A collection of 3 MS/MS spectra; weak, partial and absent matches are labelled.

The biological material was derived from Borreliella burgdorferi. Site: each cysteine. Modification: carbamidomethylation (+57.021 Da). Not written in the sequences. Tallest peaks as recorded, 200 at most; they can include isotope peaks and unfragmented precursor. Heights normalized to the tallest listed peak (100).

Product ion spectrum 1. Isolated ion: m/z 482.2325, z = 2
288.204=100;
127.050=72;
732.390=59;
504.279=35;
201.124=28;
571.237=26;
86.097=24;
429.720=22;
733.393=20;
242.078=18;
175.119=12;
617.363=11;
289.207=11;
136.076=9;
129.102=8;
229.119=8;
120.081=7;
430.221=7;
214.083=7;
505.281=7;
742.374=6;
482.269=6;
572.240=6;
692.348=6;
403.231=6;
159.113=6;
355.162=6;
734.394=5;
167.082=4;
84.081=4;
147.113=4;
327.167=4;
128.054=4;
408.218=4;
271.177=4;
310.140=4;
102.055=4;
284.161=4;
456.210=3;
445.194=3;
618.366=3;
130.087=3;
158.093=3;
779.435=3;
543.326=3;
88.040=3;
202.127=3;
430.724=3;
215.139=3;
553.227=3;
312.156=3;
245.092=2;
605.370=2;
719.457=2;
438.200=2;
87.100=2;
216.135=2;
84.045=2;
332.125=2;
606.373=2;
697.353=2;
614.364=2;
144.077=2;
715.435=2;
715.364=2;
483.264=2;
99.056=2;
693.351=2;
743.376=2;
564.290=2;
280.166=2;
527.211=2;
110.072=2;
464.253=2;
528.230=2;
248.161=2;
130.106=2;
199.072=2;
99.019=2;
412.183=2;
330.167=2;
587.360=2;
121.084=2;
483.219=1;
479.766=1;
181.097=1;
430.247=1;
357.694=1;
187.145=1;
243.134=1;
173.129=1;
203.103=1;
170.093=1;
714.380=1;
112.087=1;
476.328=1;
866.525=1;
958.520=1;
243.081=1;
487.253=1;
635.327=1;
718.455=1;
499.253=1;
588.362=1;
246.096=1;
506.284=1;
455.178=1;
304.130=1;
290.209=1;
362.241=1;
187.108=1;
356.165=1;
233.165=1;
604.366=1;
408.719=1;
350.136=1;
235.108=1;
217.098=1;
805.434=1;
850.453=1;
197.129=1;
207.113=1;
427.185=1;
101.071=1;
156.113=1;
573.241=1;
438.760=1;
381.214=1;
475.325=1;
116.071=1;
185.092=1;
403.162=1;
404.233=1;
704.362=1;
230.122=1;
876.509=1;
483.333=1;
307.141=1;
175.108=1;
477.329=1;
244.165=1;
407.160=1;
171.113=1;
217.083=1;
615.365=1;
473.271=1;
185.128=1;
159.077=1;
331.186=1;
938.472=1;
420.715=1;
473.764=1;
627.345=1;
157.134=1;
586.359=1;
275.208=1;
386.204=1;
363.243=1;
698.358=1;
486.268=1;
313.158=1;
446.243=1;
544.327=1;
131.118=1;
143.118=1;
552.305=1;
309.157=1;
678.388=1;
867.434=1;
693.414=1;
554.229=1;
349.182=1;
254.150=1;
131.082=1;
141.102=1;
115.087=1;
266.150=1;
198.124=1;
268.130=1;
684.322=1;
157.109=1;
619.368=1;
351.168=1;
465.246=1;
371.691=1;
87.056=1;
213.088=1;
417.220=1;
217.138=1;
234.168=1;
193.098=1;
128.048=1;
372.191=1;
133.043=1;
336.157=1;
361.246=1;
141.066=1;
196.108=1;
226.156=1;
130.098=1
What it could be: unknown

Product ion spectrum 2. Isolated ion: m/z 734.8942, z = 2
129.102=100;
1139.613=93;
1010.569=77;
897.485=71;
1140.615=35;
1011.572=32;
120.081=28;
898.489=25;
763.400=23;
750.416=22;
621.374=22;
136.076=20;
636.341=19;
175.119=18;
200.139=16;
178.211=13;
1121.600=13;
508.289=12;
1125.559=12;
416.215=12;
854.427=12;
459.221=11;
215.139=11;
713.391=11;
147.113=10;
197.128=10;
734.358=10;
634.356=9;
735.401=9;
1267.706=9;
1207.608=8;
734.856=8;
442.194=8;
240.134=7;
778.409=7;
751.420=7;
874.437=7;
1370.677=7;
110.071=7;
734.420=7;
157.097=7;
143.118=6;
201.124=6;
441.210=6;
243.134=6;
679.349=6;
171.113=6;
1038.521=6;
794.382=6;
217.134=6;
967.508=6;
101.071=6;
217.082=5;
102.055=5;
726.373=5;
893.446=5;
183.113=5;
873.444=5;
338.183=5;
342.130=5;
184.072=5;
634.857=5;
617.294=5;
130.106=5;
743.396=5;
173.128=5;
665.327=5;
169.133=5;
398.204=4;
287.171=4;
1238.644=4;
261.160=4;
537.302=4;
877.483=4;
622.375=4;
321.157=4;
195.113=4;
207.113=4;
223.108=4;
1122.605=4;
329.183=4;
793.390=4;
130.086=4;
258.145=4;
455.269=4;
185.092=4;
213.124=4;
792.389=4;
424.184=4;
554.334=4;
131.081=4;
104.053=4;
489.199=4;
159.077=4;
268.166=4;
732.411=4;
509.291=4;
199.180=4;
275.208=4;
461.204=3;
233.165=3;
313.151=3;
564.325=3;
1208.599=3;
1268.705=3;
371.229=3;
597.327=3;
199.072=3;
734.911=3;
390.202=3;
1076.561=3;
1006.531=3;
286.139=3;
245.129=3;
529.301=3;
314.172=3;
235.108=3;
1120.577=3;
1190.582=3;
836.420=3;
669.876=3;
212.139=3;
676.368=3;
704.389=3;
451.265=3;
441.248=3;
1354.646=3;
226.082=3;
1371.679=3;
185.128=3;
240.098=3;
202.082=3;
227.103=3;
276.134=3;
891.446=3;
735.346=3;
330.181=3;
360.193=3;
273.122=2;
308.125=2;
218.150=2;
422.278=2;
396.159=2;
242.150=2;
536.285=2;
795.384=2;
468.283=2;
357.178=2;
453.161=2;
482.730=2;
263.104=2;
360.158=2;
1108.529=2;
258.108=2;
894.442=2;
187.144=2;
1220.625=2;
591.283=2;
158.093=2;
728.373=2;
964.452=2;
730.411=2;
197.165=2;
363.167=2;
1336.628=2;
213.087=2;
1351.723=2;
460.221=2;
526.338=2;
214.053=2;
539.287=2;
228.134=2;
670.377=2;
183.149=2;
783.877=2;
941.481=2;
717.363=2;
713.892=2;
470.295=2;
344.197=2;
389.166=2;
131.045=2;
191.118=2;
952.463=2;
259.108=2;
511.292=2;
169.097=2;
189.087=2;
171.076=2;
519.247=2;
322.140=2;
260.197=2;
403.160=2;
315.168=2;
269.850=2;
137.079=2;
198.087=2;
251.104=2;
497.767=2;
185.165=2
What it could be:
- [+42.0106]-SAKELFELGLYR picked at isotope +1	99%
Ions assigned: 102.06 [a(1)] | 120.08 [immonium F] | 136.08 [immonium Y] | 137.08 [immonium Y 13C] | 143.12 [int LG-CO] | 158.09 [y(1)-NH3] | 171.11 [int LG] | 175.12 [y(1)] | 200.14 [int AK] | 215.14 [int EL-CO] | 233.17 [int LF-CO] | 240.13 [int KE-H2O] | 243.13 [int EL] | 258.15 [int KE] | 261.16 [int LF] | 321.16 [y(2)-NH3] | 329.18 [b(3)] | 338.18 [y(2)] | 371.23 [int KEL] | 390.20 [int ELF] | 451.27 [y(3)] | 508.29 [y(4)] | 509.29 [y(4) 13C] | 519.25 [int ELFE] | 621.37 [y(5)] | 622.38 [y(5) 13C] | 634.36 [y(10) 2+] | 634.86 [y(10) 2+ 13C] | 669.88 [y(11) 2+] | 670.38 [y(11) 2+ 13C] | 732.41 [y(6)-H2O] | 750.42 [y(6)] | 751.42 [y(6) 13C] | 897.49 [y(7)] | 898.49 [y(7) 13C] | 1010.57 [y(8)] | 1011.57 [y(8) 13C] | 1121.60 [y(9)-H2O] | 1122.61 [y(9)-H2O 13C] | 1139.61 [y(9)] | 1140.62 [y(9) 13C] | 1267.71 [y(10)] | 1268.71 [y(10) 13C]

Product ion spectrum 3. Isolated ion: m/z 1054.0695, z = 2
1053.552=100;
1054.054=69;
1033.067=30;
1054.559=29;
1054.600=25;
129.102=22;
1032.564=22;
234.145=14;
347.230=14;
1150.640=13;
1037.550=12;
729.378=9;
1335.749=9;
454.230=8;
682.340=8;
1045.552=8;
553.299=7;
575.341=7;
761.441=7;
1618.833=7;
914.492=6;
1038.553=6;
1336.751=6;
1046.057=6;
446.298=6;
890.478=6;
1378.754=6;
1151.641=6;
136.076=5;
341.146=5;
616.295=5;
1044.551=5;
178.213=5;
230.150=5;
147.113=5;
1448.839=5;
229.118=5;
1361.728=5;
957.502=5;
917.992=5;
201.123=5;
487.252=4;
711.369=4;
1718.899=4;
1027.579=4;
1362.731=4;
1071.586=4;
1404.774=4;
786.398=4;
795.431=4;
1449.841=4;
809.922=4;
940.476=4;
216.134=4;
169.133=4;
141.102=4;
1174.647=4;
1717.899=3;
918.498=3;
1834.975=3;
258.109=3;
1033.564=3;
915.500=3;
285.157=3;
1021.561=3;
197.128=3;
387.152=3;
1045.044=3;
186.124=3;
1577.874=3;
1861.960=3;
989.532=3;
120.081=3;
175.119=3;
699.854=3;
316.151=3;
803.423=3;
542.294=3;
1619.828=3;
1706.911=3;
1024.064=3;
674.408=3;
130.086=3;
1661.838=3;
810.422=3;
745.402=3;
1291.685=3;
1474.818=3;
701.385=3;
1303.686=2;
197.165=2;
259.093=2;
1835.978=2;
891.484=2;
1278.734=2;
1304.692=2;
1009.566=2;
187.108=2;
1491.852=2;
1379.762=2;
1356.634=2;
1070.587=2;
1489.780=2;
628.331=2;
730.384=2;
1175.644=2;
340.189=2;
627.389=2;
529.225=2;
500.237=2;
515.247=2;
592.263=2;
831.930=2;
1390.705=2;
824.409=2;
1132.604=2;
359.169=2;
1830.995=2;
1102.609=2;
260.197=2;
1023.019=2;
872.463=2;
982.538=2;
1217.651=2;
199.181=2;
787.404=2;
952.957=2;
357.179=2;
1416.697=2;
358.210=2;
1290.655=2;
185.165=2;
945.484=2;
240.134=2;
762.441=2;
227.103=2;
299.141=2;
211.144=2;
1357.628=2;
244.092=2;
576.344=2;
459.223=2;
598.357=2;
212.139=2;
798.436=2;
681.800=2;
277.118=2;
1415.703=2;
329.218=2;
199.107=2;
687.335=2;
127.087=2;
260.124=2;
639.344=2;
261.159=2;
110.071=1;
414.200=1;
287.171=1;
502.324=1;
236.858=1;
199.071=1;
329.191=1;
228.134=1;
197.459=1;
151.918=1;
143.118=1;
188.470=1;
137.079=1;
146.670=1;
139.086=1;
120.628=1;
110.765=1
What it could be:
- [+42.0106]-TKGAEELGKLFESVEVLSK picked at isotope +1	99%
Ions assigned: 120.08 [immonium F] | 129.10 [y(1)-H2O] | 130.09 [y(1)-NH3] | 147.11 [y(1)] | 216.13 [y(2)-H2O] | 234.15 [y(2)] | 258.11 [int GAE] | 316.15 [int ESV] | 329.22 [y(3)-H2O] | 347.23 [y(3)] | 387.15 [int GAEE] | 446.30 [y(4)] | 575.34 [y(5)] | 576.34 [y(5) 13C] | 674.41 [y(6)] | 761.44 [y(7)] | 762.44 [y(7) 13C] | 872.46 [y(8)-H2O] | 890.48 [y(8)] | 891.48 [y(8) 13C] | 917.99 [y(17) 2+] | 918.50 [y(17) 2+ 13C] | 1037.55 [y(9)] | 1038.55 [y(9) 13C] | 1044.55 [precursor-H2O 2+] | 1045.04 [precursor-H2O 2+ 13C] | 1150.64 [y(10)] | 1151.64 [y(10) 13C] | 1278.73 [y(11)] | 1335.75 [y(12)] | 1336.75 [y(12) 13C] | 1415.70 [b(13)-NH3] | 1416.70 [b(13)-NH3 13C] | 1448.84 [y(13)] | 1449.84 [y(13) 13C] | 1577.87 [y(14)] | 1706.91 [y(15)] | 1834.98 [y(17)] | 1835.98 [y(17) 13C]